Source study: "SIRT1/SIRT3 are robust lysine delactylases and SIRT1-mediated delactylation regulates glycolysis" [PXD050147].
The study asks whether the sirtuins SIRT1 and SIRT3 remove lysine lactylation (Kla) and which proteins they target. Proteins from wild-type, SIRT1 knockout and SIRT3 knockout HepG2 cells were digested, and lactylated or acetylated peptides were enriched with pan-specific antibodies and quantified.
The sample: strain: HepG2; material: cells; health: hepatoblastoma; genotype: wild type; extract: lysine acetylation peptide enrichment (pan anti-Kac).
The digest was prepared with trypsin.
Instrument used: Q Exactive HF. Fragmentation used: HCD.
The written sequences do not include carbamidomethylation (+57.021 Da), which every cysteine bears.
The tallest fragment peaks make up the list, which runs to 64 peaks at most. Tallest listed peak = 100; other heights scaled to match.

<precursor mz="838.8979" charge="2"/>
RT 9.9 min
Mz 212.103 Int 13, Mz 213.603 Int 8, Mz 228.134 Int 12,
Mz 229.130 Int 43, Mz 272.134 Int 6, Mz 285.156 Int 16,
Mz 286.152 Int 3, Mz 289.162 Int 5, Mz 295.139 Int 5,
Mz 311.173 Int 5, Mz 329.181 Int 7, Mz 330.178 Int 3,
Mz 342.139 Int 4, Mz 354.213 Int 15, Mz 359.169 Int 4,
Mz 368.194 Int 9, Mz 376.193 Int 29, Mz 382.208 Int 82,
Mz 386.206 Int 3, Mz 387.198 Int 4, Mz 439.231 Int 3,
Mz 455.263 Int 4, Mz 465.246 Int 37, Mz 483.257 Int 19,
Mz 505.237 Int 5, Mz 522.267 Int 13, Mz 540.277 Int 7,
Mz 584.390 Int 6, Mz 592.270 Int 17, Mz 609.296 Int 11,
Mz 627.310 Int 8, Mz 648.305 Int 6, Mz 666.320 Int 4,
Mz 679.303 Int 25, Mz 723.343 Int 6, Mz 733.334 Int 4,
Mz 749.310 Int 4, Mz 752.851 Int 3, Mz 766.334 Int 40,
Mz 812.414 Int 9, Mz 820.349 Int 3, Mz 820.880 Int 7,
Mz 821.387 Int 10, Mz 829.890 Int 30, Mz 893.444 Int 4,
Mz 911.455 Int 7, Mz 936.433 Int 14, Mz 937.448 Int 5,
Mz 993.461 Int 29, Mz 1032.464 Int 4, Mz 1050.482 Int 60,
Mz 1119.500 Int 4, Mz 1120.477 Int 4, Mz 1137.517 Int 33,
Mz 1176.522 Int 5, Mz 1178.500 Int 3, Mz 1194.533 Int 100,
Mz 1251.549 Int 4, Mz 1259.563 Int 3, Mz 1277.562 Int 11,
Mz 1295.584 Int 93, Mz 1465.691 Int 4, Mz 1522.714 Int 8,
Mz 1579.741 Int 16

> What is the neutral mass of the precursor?
Computed: 1675.781 Da. Method: (m/z − 1.00728) × 2.

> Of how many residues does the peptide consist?
Residue count: 18.

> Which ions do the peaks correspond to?
y_2 +NR 289.162
y_3 +S 376.193
y_4 +E 505.237
y_5 +S 592.270
y_6 +S 679.303
y_7 +S 766.334
y_9 +VA 936.433
y_10 +G 993.461
y_11 +G 1050.482
y_12 +S 1137.517
y_13 +G 1194.533
y_14 +T 1295.584
y_14++ 648.305
y_15 +K(+42.01) 1465.691
y_16 +G 1522.714
y_17 +G 1579.741
b_3 +PGG 212.103
b_4 +K(+42.01) 382.208
b_5 +T 483.257
b_6 +G 540.277
b_7 +S 627.310
b_11 911.455
y_2-NH3 272.134
y_3-NH3 359.169
y_7-NH3 749.310
y_8-NH3 820.349
y_11-H2O 1032.464
y_12-H2O 1119.500
y_12-NH3 1120.477
y_13-H2O 1176.522
y_14-H2O 1277.562
y_16-H2O++ 752.851
b_5-H2O 465.246
b_6-H2O 522.267
b_7-H2O 609.296
b_8-H2O 666.320
b_9-H2O 723.343
b_11-H2O 893.444
a_4 354.213
a_5 455.263
prec-H2O++ 829.890
int. GK(+42.01) 228.134
int. GGK(+42.01) 285.156
int. GK(+42.01)T-H2O 311.173
int. GK(+42.01)T 329.181
int. GGK(+42.01)T 386.206

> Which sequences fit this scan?
PGGK(+42.01)TGSGGVASSSESNR
P(correct): 0.99

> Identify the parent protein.
Splicing factor 3A subunit 2 (SF3A2, Q15428), residues 7 to 24.